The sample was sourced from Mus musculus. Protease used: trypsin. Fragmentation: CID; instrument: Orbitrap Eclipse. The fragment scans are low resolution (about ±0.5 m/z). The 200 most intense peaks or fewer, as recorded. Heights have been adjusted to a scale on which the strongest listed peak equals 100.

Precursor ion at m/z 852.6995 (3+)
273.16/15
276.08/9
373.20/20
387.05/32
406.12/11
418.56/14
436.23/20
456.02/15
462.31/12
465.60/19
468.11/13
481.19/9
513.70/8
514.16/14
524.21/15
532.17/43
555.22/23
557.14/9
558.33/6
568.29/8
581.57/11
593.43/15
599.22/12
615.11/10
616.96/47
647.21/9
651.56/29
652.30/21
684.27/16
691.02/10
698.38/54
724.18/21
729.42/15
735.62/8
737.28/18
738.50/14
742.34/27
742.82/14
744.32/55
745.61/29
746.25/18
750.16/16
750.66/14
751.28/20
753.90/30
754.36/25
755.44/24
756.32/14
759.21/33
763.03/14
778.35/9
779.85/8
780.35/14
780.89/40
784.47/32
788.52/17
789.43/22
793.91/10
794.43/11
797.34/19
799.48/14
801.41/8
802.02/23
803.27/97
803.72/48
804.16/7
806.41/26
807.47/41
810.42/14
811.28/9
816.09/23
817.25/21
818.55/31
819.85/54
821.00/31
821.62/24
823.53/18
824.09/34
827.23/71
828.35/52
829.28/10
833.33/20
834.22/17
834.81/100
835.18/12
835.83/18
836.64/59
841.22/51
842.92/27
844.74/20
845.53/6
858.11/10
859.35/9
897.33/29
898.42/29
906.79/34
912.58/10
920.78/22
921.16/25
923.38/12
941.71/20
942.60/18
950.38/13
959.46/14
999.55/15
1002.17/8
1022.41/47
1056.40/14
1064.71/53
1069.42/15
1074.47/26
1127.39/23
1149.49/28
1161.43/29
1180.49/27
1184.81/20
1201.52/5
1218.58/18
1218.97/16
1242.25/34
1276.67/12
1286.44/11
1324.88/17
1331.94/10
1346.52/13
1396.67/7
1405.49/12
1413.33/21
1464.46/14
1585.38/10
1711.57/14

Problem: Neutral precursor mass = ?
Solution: Taking the proton mass 1.00728 off the m/z and then multiplying by 3 gives 2555.077 Da.

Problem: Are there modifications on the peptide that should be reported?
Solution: No modification to report.

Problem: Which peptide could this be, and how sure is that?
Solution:
  QQQETTEPGGPGGGASDTGGPDGGGGER, probability 99%

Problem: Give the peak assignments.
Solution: 514.16 = b4 or y6-H2O; 532.17 = y6; 616.96 = y14++; 647.21 = y7; 698.38 = b15++; 744.32 = y8; 801.41 = y9; 906.79 = b20++; 921.16 = y22++; 959.46 = y11; 999.55 = b9; 1022.41 = y24++; 1056.40 = b10 or y12-H2O; 1074.47 = y12; 1161.43 = y13; 1346.52 = y16; 1711.57 = y21

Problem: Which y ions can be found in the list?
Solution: y6, y7, y8, y9, y11, y12, y13, y14, y16, y21, y22 and y24.

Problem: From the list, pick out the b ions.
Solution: b9, b15 and b20.